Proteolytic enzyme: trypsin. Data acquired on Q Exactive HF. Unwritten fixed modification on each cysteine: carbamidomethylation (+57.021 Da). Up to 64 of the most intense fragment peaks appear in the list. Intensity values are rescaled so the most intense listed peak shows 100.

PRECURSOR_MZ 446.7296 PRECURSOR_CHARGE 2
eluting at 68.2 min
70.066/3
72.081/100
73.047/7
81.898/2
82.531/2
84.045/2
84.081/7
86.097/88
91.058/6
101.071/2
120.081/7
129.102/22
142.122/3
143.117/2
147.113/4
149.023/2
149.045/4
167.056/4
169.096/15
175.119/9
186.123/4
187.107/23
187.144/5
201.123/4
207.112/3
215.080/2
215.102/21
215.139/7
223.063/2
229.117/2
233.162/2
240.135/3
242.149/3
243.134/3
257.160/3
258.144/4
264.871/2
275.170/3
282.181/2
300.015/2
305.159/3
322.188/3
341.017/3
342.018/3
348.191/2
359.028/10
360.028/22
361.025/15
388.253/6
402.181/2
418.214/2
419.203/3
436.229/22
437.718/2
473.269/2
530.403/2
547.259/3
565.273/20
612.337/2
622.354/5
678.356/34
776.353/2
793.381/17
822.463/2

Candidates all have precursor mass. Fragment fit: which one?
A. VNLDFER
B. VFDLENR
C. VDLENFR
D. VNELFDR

Choose C, VDLENFR. In terms of matched b and y ions, the counts are 2 for A, 2 for B, 7 for C and 2 for D.

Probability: 0.99
Peaks accounted for:
72.08 Imm-V
84.05 Imm-E-H2O
86.10 Imm-L/I
120.08 Imm-F
175.12 y1
187.11 a2
201.12 internal-DL-CO
215.10 b2
215.14 internal-LE-CO
229.12 internal-DL
243.13 internal-LE
305.16 y2-NH3
322.19 y2
419.20 y3-NH3
436.23 y3
547.26 y4-H2O
565.27 y4
678.36 y5
776.35 y6-NH3
793.38 y6